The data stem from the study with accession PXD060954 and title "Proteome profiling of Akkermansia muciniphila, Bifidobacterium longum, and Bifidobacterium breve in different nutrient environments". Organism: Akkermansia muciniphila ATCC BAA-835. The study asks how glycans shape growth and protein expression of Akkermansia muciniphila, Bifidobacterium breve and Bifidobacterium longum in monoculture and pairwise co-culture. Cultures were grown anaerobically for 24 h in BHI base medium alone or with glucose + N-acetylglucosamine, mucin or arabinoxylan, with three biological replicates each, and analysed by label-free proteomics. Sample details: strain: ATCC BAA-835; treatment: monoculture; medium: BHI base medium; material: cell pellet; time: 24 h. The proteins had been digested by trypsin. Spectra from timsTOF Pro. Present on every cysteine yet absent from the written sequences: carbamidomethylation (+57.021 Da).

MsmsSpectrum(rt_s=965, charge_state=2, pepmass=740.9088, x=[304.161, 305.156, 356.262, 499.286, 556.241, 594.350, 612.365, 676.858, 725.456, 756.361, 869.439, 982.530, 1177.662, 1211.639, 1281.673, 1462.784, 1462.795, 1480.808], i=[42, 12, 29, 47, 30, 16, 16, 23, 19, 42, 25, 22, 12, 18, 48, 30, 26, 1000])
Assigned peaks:
  304.16 y2 +ER
  556.24 y4 +HD
  756.36 y6 +SL
  869.44 y7 +L
  982.53 y8 +L
  1281.67 y11 +ALD
  676.86 y12++ +A
  499.29 b5
  612.37 b6 +L
  725.46 b7 +L
  1177.66 b11
  594.35 b6-H2O
  1480.81 p
Best hit: KAALDLLSLHDER - secure, 99%
Modifications: none
Chemical formula: C64H109N19O21
Mass error: -1.0 ppm
Intensity explained: 92%
Bonds covered: 7 of 12
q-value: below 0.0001
Source protein: Sel1 domain protein repeat-containing protein (Amuc_2163, B2UPU2)
Location: 343-355
Protein's organism: Akkermansia muciniphila